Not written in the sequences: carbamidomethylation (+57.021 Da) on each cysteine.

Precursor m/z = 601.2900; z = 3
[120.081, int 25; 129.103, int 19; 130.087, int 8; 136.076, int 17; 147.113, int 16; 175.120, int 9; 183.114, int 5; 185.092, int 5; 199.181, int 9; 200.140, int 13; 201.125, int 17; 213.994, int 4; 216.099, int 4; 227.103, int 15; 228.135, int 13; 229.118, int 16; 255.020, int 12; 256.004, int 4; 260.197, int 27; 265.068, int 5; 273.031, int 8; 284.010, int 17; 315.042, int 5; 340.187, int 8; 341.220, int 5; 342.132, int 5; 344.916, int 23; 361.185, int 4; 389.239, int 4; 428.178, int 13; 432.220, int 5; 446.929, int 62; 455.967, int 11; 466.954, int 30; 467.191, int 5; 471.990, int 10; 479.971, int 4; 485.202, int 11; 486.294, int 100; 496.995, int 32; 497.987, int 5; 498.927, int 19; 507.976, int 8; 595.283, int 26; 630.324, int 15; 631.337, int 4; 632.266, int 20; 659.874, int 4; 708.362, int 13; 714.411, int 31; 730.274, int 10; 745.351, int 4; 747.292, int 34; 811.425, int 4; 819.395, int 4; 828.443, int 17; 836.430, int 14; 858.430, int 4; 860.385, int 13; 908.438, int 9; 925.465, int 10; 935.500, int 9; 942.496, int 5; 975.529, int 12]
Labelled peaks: 147.113 y1 | 260.197 y2 | 389.239 y3 | 486.294 y4 | 714.411 y6 | 828.443 y7 | 942.496 y8 | 428.178 b4 | 485.202 b5 | 632.266 b6 | 747.292 b7 | 860.385 b8 | 129.103 y1-H2O | 130.087 y1-NH3 | 811.425 y7-NH3 | 925.465 y8-NH3 | 467.191 b5-H2O | 730.274 b7-NH3 | 185.092 a2 | 595.283 precursor-H2O+++ | 200.140 internal LN-CO | 201.125 internal DL-CO | 216.099 internal NT | 227.103 internal PE | 228.135 internal LN | 229.118 internal DL | 340.187 internal PEL | 342.132 internal DPE | 120.081 immonium F
Top candidate: DPNTGFDLNNLDPELK (very high, 99%)
Modified residues: none
Elemental formula: C78H120N20O29
Monoisotopic mass: 1800.8530 Da
Precursor mass error: -2.7 ppm
Explained intensity: 55%
Cleavages seen: 11 of 15
Precursor neutral mass: 1800.848 Da

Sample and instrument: Source species: Homo sapiens. Which fragmentation method? HCD.